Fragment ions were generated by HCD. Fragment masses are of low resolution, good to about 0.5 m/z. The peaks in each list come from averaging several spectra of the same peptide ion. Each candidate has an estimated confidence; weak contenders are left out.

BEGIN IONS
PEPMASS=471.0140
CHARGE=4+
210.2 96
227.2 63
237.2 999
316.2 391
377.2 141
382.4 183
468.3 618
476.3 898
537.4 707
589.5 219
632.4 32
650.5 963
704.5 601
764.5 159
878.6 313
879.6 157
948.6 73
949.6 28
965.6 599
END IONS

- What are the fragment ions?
  y_4 = 537.4 | y_5 = 650.5 | y_6^2 = 382.4 | y_7 = 878.6 | y_8 = 965.6 | b_2 = 237.2 | b_5 = 476.3 | b_7 = 704.5 | y_5-18 = 632.4 | y_8-17 = 948.6 | b_3-18 = 316.2 | a_4 = 377.2 | b_6 or y_10^2 = 589.5 | y_7 isotope = 879.6 | y_8-17 isotope = 949.6

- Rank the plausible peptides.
  HVPAALDVLSDILQHPR - very strong, 99%